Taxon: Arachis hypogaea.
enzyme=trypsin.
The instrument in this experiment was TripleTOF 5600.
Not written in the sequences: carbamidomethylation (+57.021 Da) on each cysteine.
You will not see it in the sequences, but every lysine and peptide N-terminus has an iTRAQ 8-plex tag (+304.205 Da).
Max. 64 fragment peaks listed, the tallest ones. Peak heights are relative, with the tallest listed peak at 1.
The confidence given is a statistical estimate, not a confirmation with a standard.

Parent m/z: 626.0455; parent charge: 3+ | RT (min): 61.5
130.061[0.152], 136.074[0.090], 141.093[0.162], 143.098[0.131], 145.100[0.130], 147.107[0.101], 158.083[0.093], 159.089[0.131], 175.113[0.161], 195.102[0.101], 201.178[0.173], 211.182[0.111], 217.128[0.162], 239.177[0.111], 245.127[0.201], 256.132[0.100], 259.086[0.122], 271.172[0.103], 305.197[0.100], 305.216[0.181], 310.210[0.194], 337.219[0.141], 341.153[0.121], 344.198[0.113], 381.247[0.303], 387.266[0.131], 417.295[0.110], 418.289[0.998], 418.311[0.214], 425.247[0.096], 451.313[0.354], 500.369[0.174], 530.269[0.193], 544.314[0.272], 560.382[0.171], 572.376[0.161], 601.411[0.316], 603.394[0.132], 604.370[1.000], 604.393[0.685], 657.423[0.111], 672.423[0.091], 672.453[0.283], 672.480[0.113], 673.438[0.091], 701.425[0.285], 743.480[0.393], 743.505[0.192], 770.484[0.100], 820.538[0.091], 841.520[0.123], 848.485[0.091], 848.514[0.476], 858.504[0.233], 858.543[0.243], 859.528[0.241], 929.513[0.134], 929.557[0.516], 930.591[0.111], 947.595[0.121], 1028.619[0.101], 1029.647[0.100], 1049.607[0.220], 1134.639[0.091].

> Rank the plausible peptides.
LWPFVADAATLVIR
P(correct): 99%

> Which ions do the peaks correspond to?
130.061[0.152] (unknown), 136.074[0.090] (unknown), 141.093[0.162] (unknown), 143.098[0.131] (unknown), 145.100[0.130] (unknown), 147.107[0.101] (unknown), 158.083[0.093] (unknown), 159.089[0.131] (unknown), 175.113[0.161] (unknown), 195.102[0.101] (unknown), 201.178[0.173] (unknown), 211.182[0.111] (unknown), 217.128[0.162] (unknown), 239.177[0.111] (unknown), 245.127[0.201] (unknown), 256.132[0.100] (unknown), 259.086[0.122] (unknown), 271.172[0.103] (y2-NH3), 305.197[0.100] (unknown), 305.216[0.181] (unknown), 310.210[0.194] (unknown), 337.219[0.141] (unknown), 341.153[0.121] (unknown), 344.198[0.113] (int. PFV), 381.247[0.303] (unknown), 387.266[0.131] (y3), 417.295[0.110] (unknown), 418.289[0.998] (b1), 418.311[0.214] (unknown), 425.247[0.096] (unknown), 451.313[0.354] (unknown), 500.369[0.174] (unknown), 530.269[0.193] (unknown), 544.314[0.272] (unknown), 560.382[0.171] (unknown), 572.376[0.161] (unknown), 601.411[0.316] (y5), 603.394[0.132] (unknown), 604.370[1.000] (b2), 604.393[0.685] (unknown), 657.423[0.111] (unknown), 672.423[0.091] (unknown), 672.453[0.283] (y6), 672.480[0.113] (unknown), 673.438[0.091] (a3), 701.425[0.285] (b3), 743.480[0.393] (y7), 743.505[0.192] (unknown), 770.484[0.100] (unknown), 820.538[0.091] (unknown), 841.520[0.123] (unknown), 848.485[0.091] (b4), 848.514[0.476] (unknown), 858.504[0.233] (y8), 858.543[0.243] (unknown), 859.528[0.241] (unknown), 929.513[0.134] (unknown), 929.557[0.516] (y9), 930.591[0.111] (unknown), 947.595[0.121] (unknown), 1028.619[0.101] (y10), 1029.647[0.100] (unknown), 1049.607[0.220] (unknown), 1134.639[0.091] (unknown).

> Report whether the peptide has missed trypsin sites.
Zero.

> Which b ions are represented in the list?
b1, b2, b3 and b4.

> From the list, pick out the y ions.
y3, y5, y6, y7, y8, y9 and y10.

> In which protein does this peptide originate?
Synaptotagmin (Ahy_A02g005277, A0A445E687), residues 80 to 93 (shared; other genes: 1).